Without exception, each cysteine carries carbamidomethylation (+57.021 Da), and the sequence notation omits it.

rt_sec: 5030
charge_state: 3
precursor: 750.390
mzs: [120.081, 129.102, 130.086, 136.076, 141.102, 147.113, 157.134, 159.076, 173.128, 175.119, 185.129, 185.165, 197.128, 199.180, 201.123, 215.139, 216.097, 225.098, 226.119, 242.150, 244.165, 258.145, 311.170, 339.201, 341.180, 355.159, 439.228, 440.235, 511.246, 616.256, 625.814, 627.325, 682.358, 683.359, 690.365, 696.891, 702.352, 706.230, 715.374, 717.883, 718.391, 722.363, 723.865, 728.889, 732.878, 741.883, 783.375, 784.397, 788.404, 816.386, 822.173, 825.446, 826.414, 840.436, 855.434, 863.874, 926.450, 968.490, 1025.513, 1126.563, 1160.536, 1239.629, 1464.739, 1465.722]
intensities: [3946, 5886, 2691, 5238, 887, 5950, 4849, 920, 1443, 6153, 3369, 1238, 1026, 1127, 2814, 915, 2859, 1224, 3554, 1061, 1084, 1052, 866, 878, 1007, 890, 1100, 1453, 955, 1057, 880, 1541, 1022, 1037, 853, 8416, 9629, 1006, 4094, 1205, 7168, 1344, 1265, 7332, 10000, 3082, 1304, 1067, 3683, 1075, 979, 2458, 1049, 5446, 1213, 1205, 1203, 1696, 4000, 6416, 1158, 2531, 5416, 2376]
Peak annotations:
157.134,a2
175.119,y1
185.129,b2
258.145,int GSI
339.201,int PQI
439.228,b5-H2O
440.235,y3
682.358,y5
723.865,y13-H2O(2+)
732.878,y13(2+)
788.404,y14-NH3(2+)
840.436,y7
968.490,y8
1025.513,y9
1126.563,y10
1239.629,y11
1464.739,y13
Assignment: ALQGSISQPQITGQGTLEHQR
Match confidence: 0.99
PTMs: none; Molecular formula: C94H157N31O33; Theoretical neutral mass: 2248.1560 Da; Bond coverage: 10 of 20; Protein: Integrator complex subunit 10 (INTS10, Q9NVR2); Position in protein: 474-494

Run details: The sample was taken from Homo sapiens. The sample: run type: fraction series; strain: HEK293; material: cells; dose: 250 µg peptide; fraction: 06. Fragmentation | HCD.